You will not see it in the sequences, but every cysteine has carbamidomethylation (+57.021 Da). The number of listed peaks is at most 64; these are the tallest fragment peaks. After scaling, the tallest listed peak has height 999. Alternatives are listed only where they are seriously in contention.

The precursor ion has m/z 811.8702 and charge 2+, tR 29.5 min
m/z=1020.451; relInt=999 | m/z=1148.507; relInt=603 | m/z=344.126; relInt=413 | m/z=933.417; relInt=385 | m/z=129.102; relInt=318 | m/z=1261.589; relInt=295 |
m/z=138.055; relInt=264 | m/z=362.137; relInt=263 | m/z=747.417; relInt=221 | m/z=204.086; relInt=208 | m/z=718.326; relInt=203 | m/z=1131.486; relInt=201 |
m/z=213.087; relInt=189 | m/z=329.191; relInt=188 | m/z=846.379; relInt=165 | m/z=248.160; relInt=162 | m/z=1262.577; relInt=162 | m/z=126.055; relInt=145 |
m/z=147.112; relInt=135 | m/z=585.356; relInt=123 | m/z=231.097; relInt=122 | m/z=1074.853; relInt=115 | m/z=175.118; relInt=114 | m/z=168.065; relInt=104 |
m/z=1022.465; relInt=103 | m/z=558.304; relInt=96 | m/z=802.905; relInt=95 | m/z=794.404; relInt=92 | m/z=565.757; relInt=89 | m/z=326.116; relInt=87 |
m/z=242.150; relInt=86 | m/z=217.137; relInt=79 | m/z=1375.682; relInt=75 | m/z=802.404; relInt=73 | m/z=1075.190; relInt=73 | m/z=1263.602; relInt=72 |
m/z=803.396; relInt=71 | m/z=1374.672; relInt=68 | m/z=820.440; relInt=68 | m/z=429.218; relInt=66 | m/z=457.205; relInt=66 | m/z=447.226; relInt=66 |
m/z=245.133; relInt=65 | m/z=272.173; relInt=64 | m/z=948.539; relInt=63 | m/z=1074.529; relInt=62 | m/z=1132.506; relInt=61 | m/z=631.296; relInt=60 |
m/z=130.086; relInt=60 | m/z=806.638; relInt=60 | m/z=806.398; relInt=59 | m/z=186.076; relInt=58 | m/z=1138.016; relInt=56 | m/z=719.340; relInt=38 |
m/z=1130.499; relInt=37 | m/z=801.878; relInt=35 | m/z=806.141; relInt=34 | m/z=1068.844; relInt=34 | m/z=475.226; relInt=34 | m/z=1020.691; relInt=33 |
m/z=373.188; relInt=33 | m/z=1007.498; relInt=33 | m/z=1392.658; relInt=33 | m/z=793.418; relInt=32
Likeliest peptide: ETMLQSSQCTQGPR [0.99]
Monoisotopic mass: 1621.7188 Da; Mass error: +4.3 ppm; Explained intensity: 57%; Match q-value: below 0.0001; Protein: Protein kinase C (A0A7M7M2H5); Taxon: Nasonia vitripennis; Residues whose order the peaks leave open: E1-T2, T10-Q11
Assigned peaks:
m/z=1020.451; relInt=999; id=y9 | m/z=1148.507; relInt=603; id=y10 | m/z=344.126; relInt=413; id=b3-H2O | m/z=933.417; relInt=385; id=y8 | m/z=129.102; relInt=318; id=n/a | m/z=1261.589; relInt=295; id=y11 |
m/z=138.055; relInt=264; id=n/a | m/z=362.137; relInt=263; id=b3 | m/z=747.417; relInt=221; id=n/a | m/z=204.086; relInt=208; id=n/a | m/z=718.326; relInt=203; id=y6 | m/z=1131.486; relInt=201; id=y10-NH3 |
m/z=213.087; relInt=189; id=b2-H2O | m/z=329.191; relInt=188; id=y3 | m/z=846.379; relInt=165; id=y7 | m/z=248.160; relInt=162; id=n/a | m/z=1262.577; relInt=162; id=n/a | m/z=126.055; relInt=145; id=n/a |
m/z=147.112; relInt=135; id=n/a | m/z=585.356; relInt=123; id=n/a | m/z=231.097; relInt=122; id=b2 | m/z=1074.853; relInt=115; id=n/a | m/z=175.118; relInt=114; id=y1 | m/z=168.065; relInt=104; id=n/a |
m/z=1022.465; relInt=103; id=n/a | m/z=558.304; relInt=96; id=y5 | m/z=802.905; relInt=95; id=n/a | m/z=794.404; relInt=92; id=n/a | m/z=565.757; relInt=89; id=y10-H2O++ | m/z=326.116; relInt=87; id=n/a |
m/z=242.150; relInt=86; id=int LQ | m/z=217.137; relInt=79; id=int ML-CO | m/z=1375.682; relInt=75; id=n/a | m/z=802.404; relInt=73; id=n/a | m/z=1075.190; relInt=73; id=n/a | m/z=1263.602; relInt=72; id=n/a |
m/z=803.396; relInt=71; id=n/a | m/z=1374.672; relInt=68; id=n/a | m/z=820.440; relInt=68; id=n/a | m/z=429.218; relInt=66; id=n/a | m/z=457.205; relInt=66; id=b4-H2O | m/z=447.226; relInt=66; id=a4 |
m/z=245.133; relInt=65; id=int ML | m/z=272.173; relInt=64; id=y2 | m/z=948.539; relInt=63; id=n/a | m/z=1074.529; relInt=62; id=n/a | m/z=1132.506; relInt=61; id=n/a | m/z=631.296; relInt=60; id=y11++ |
m/z=130.086; relInt=60; id=n/a | m/z=806.638; relInt=60; id=n/a | m/z=806.398; relInt=59; id=n/a | m/z=186.076; relInt=58; id=n/a | m/z=1138.016; relInt=56; id=n/a | m/z=719.340; relInt=38; id=n/a |
m/z=1130.499; relInt=37; id=y10-H2O | m/z=801.878; relInt=35; id=n/a | m/z=806.141; relInt=34; id=n/a | m/z=1068.844; relInt=34; id=n/a | m/z=475.226; relInt=34; id=b4 | m/z=1020.691; relInt=33; id=n/a |
m/z=373.188; relInt=33; id=int MLQ | m/z=1007.498; relInt=33; id=n/a | m/z=1392.658; relInt=33; id=n/a | m/z=793.418; relInt=32; id=n/a

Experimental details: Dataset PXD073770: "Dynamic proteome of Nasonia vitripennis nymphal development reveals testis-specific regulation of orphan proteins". Sample from Nasonia vitripennis. Peptides were produced with trypsin as the protease. The experiment used Q Exactive HF as its mass spectrometer.